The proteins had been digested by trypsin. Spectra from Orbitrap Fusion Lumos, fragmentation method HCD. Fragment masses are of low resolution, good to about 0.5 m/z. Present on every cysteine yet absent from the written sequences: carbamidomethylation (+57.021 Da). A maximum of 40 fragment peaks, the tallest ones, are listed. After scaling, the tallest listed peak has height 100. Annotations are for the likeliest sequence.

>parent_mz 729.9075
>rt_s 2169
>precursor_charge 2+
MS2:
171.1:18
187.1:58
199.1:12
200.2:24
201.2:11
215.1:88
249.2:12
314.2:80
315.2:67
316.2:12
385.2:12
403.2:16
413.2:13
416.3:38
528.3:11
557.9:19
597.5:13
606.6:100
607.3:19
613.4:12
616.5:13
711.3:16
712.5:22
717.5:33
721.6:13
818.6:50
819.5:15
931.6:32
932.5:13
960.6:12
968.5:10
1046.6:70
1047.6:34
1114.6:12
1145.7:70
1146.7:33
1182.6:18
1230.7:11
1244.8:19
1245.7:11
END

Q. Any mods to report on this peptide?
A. No modification to report.

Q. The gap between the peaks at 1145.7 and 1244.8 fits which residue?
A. A difference of 99.1 is observed; it matches valine (V), residue mass 99.1.

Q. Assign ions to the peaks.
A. {"y4": 416.3, "y6 +SI": 616.5, "y7 +T": 717.5, "y8 +T": 818.6, "y9 +I": 931.6, "y10 +D": 1046.6, "y11 +V": 1145.7, "y12 +V": 1244.8, "b2 +DV": 215.1, "b3 +V": 314.2, "b4 +V": 413.2, "b5 +D": 528.3, "y2-H2O": 200.2, "a2": 187.1, "a4": 385.2, "a6": 613.4, "y8 13C": 819.5, "y9 13C": 932.5, "y10 13C": 1047.6, "y11 13C": 1146.7, "y12 13C": 1245.7}

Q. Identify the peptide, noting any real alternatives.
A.
1) DVVVDITTSITPAK | very strong, 99%

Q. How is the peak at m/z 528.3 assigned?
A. The identity of the m/z 528.3 peak is b5: the first 5 residues (DVVVD), charge 1+.

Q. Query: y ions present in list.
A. y4, y6, y7, y8, y9, y10, y11 and y12.

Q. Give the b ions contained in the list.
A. b2, b3, b4 and b5.

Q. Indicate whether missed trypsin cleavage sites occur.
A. No missed cleavages.